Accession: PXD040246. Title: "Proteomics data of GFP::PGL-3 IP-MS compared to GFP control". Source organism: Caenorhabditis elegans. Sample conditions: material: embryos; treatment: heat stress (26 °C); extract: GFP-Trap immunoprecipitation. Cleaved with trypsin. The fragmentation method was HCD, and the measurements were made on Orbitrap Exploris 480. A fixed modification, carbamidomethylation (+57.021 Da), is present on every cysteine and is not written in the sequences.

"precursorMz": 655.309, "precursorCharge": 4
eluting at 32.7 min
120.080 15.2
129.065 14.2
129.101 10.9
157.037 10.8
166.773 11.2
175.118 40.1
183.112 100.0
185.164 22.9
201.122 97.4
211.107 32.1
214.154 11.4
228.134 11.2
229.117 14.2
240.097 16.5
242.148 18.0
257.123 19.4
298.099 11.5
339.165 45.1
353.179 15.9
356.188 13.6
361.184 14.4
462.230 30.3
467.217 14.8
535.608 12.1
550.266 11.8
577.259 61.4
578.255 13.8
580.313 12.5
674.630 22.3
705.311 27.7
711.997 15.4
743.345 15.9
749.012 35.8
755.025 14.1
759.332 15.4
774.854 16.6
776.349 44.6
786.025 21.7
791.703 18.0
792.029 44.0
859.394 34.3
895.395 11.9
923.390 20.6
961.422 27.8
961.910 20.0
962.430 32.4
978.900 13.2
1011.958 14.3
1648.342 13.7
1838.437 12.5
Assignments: 175.118 -> y1, 361.184 -> y3, 462.230 -> y4, 577.259 -> y5, 705.311 -> y6, 776.349 -> y7, 923.390 -> y8, 774.854 -> y13^2, 961.422 -> y16^2, 711.997 -> y18^3, 229.117 -> b2, 759.332 -> y7-NH3, 895.395 -> y15-NH3^2, 211.107 -> b2-H2O, 339.165 -> b3-H2O, 467.217 -> b4-H2O, 580.313 -> b5-H2O, 201.122 -> a2, 214.154 -> internal QL-CO, 228.134 -> internal VQ, 242.148 -> internal QL, 257.123 -> internal QQ, 120.080 -> F immonium
Leading candidate: EVQQLVDEEHKNFVM(ox)AQDTADR
P(correct): 0.99
Modifications: oxidation on M15 | Chemical formula: C109H172N32O41S | Calculated mass: 2617.2078 Da | Matched intensity: 52% | Taxon: Caenorhabditis elegans | Neutral mass: 2617.207 Da